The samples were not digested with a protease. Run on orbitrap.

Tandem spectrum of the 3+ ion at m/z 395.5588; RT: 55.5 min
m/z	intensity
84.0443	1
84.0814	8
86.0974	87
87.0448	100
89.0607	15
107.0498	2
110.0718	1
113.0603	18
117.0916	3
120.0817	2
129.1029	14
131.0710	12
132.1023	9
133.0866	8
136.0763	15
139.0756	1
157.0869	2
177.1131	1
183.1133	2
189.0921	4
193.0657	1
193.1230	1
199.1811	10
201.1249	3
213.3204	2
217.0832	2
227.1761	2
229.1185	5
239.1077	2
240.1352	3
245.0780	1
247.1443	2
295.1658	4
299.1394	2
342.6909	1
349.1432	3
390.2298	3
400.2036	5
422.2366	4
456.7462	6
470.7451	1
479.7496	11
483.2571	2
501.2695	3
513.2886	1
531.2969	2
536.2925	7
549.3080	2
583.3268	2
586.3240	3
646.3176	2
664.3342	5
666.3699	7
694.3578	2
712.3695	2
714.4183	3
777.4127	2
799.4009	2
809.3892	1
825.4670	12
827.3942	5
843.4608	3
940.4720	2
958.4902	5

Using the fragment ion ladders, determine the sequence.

A neutral mass of 1183.655 Da follows from the precursor at m/z 395.5588 with charge 3+.

y-ion ladder, read starting at the C-terminus, from H2O plus a proton (19.018):
y1 132.1023: +113.0845 = L/I
y2 295.1658: +163.0635 = Y
y4 586.3240: +291.1582 = possibly K + Y
y5 714.4183: +128.0943 = K
y6 843.4608: +129.0425 = E
y7 958.4902: +115.0294 = D
Mass difference, last y ion to MH+: 226.17 = possibly L/I + L/I

From these steps alone: (226.17 Da)DEK(291.1582 Da)YL. I and L are not distinguished.

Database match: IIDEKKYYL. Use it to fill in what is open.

226.17 Da is II, whose residues add up to 226.168.
291.1582 Da is KY, whose residues add up to 291.158.
Whole peptide: calculated 1183.649 Da, measured 1183.655.

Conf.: 0.99
Assignments: Imm-E-H2O (84.0443), Imm-K-NH3 (84.0814), Imm-L/I (86.0974), y1 (132.1023), Imm-Y (136.0763), a2 (199.1811), b2 (227.1761), y2 (295.1658), y6(2+) (422.2366), y7-H2O(2+) (470.7451), y7(2+) (479.7496), internal DEKK (501.2695), y8(2+) (536.2925), internal EKKY (549.3080), internal KKYY (583.3268), y4 (586.3240), y5 (714.4183), y6 (843.4608), y7-H2O (940.4720), y7 (958.4902)